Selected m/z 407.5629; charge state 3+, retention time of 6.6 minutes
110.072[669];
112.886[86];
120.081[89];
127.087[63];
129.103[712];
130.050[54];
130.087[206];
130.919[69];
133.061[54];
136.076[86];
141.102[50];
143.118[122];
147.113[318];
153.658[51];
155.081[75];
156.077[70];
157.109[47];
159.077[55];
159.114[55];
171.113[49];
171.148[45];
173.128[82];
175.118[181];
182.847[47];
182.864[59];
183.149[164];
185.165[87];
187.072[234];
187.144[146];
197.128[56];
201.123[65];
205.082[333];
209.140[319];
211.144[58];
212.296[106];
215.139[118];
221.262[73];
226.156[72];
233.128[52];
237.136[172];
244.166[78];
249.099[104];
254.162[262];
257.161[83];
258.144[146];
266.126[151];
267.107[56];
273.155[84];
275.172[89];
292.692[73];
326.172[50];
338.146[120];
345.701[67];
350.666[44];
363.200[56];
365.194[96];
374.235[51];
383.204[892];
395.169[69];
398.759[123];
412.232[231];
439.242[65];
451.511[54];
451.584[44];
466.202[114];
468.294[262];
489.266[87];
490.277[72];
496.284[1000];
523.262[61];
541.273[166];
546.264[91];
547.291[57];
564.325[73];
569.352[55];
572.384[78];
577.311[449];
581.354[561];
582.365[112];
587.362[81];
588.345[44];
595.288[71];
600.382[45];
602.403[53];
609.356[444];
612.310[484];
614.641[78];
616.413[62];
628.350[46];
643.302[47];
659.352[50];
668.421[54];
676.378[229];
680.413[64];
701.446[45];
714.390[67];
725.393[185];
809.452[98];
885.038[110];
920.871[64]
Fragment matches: 147.113 [y1 +K]; 275.172 [y2 +Q]; 412.232 [y3 +H]; 541.273 [y4 +E]; 612.310 [y5 +A]; 725.393 [y6 +L]; 363.200 [y6^2+]; 254.162 [b2 +RP]; 383.204 [b3 +E]; 496.284 [b4 +I]; 680.413 [b6 +LA]; 809.452 [b7 +E]; 129.103 [y1-18]; 130.087 [y1-17]; 257.161 [y2-18]; 258.144 [y2-17]; 523.262 [y4-18]; 595.288 [y5-17]; 237.136 [b2-17]; 365.194 [b3-18]; 468.294 [a4]; 338.146 [int(AEH)]; 395.169 [int(EHQ)]; 466.202 [int(AEHQ)]; 110.072 [H immonium]
Best candidate: RPEILAEHQK
ID confidence: very high
Modified residues: none
Formula: C53H89N17O16
Monoisotopic mass: 1219.6673 Da
Bond coverage: 8 of 9
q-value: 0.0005
Protein match: Fructose-bisphosphate aldolase (FBA1, P14540)
Residues: 237-246
Organism: Saccharomyces cerevisiae
Measured neutral mass: 1219.667 Da
Cleavage: one end was not made by the enzyme
Stretches of unproven order: R1-P2

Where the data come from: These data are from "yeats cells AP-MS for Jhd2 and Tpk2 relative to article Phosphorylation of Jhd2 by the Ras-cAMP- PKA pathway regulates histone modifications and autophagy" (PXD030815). The sample was obtained from Saccharomyces cerevisiae. Sample conditions: material: affinity-purified protein complexes from cell lysate; medium: YPD rich medium; time: grown to OD600 1.0; extract: anti-FLAG or IgG bead affinity purification, on-bead trypsin digest. Protein cleavage by trypsin. Fragmentation by HCD; spectra measured on Q Exactive HF.